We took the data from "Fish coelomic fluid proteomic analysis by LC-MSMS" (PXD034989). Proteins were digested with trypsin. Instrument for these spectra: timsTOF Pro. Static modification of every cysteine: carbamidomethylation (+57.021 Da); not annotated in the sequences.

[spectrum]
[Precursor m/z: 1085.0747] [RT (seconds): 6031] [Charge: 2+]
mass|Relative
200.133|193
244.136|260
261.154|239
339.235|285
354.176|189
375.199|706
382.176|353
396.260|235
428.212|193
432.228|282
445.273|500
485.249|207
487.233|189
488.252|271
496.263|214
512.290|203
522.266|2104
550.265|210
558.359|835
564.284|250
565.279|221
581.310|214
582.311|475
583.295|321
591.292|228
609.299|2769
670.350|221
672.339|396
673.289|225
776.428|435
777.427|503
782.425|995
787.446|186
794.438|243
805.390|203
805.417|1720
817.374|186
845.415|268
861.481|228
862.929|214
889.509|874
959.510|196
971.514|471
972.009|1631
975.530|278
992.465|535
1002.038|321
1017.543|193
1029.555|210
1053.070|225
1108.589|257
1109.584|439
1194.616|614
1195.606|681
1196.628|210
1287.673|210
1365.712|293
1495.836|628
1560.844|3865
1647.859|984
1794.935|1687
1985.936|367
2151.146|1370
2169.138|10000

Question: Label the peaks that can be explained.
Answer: y5 = 445.273; y6 +L = 558.359; y8 +SM = 776.428; y9 +L = 889.509; y12 +SM(ox)A = 1194.616; y16 = 1560.844; y17 +S = 1647.859; y18 +F = 1794.935; y19 2+ +F = 971.514; b3 +NIF = 375.199; b4 +F = 522.266; b5 +S = 609.299; b7 +PV = 805.417; b9 +GI = 975.530; b5-H2O = 591.292; b8-NH3 = 845.415; a7 = 777.427; p-CH4SO 2+ = 1053.070; p = 2169.138; int FFS = 382.176

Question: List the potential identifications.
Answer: NIFFSPVGISM(ox)ALSMLAVGAK
How sure: 0.99

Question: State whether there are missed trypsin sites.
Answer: The peptide contains none.

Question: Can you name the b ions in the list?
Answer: b3, b4, b5, b7 and b9.